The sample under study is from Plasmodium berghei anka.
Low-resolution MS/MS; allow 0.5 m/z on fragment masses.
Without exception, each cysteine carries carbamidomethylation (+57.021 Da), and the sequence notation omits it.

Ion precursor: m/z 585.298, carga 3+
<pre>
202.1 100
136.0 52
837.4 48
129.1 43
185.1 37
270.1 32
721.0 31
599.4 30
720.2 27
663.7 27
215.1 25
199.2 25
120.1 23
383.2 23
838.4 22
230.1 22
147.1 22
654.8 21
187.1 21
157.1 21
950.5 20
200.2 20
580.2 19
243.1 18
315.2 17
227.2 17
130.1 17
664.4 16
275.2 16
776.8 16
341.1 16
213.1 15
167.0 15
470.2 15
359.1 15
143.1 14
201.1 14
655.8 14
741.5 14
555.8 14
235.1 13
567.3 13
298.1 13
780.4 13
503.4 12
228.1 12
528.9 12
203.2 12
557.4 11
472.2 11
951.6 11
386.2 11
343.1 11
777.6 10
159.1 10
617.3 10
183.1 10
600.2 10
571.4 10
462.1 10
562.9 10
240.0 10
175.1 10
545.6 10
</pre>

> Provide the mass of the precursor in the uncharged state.
1752.872 Da, i.e. (m/z − 1.00728) × 3.

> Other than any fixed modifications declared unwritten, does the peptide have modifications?
No, none to report.

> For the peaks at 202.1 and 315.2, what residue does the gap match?
The gap amounts to 113.1; the matching residue is leucine or isoleucine (L/I) at residue mass 113.1.

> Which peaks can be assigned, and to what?
y1-H2O = 129.1, Imm-Y = 136.0, y1 = 147.1, b2-NH3 = 185.1, b2 = 202.1, y2 = 275.2, b3 = 315.2, y3-H2O = 386.2, y4 = 503.4, y9++ = 555.8, b5 = 557.4, y10++ = 599.4, y5 or b11-H2O++ = 617.3, y6 = 780.4, y7 = 837.4, y7 isotope = 838.4, y8 = 950.5, y8 isotope = 951.6

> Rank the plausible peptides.
SNIIESCLGYNVEKK
Est. probability: 0.99

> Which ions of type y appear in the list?
y1, y2, y4, y6, y7, y8, y9 and y10.